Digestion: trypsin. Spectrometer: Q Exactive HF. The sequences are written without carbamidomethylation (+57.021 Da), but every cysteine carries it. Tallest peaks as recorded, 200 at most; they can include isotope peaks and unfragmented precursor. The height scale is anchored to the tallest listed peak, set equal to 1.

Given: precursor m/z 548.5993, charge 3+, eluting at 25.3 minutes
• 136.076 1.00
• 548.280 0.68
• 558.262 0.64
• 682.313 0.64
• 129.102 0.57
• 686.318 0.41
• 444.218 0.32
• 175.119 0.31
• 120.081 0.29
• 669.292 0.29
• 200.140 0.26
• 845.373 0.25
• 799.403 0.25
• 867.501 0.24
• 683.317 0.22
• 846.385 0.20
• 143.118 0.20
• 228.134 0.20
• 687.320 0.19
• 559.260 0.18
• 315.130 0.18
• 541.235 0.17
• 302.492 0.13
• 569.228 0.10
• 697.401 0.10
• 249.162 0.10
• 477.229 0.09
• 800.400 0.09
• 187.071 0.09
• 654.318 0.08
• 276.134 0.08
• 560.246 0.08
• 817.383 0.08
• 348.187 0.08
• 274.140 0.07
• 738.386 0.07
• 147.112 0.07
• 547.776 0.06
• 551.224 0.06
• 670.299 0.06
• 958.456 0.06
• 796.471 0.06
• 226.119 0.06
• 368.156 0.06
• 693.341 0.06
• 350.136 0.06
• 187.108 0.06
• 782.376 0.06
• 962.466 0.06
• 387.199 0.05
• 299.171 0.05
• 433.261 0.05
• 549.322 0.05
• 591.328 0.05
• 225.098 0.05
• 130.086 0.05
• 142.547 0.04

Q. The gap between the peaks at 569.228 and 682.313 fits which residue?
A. The peaks are 113.085 apart, matching leucine or isoleucine (L/I) with residue mass 113.084.

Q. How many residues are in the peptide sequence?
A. The peptide has 14 residues.

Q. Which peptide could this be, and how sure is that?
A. TEHSNIYLQNGPDR (secure)

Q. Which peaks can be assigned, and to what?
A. [(136.076, "immonium Y"), (175.119, "y1"), (200.140, "NI-CO internal"), (225.098, "HS internal"), (228.134, "NI internal"), (368.156, "b3"), (387.199, "y3"), (444.218, "y4"), (541.235, "y5-NH3"), (551.224, "b5-H2O"), (558.262, "y5"), (569.228, "b5"), (654.318, "a6"), (669.292, "y6-NH3"), (670.299, "y6-NH3 M+1"), (682.313, "b6"), (683.317, "b6 M+1"), (686.318, "y6"), (687.320, "y6 M+1"), (782.376, "y7-NH3"), (799.403, "y7"), (800.400, "y7 M+1"), (817.383, "a7"), (845.373, "b7"), (958.456, "b8"), (962.466, "y8")]